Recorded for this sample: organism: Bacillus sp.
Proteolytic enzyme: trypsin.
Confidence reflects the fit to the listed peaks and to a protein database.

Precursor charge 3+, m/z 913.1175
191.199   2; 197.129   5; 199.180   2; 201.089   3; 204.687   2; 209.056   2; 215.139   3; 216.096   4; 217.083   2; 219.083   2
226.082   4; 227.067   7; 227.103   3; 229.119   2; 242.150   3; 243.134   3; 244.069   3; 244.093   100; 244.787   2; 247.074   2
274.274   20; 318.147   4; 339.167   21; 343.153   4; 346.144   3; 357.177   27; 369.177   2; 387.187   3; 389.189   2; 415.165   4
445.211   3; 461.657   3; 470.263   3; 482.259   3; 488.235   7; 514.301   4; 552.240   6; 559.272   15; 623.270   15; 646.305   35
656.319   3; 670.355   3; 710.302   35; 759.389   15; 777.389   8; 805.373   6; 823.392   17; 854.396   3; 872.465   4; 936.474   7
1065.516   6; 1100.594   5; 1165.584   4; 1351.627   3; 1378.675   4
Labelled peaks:
552.24 → y4
623.27 → y5
710.30 → y6
823.39 → y7
936.47 → y8
1065.52 → y9
1378.68 → y12
244.09 → b2
357.18 → b3
470.26 → b4
387.19 → y3-H2O
488.24 → y4-CH4SO
559.27 → y5-CH4SO
646.31 → y6-CH4SO
759.39 → y7-CH4SO
805.37 → y7-H2O
226.08 → b2-H2O
227.07 → b2-NH3
339.17 → b3-H2O
216.10 → a2
201.09 → int EA
215.14 → int IE-CO
229.12 → int VE
242.15 → int QI
243.13 → int IE
247.07 → int MD
318.15 → int MSV
346.14 → int VMD
389.19 → int AMSV
445.21 → int VMDV
Assignment: DQIIEAVAAMSVMDVVELISAM[Oxidation]EEK - strong
Cleavages seen: 10 of 24; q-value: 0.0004; Neutral mass: 2736.331 Da; Order taken from the database: D1-Q2, E5-M13, D14-V16, M22-K25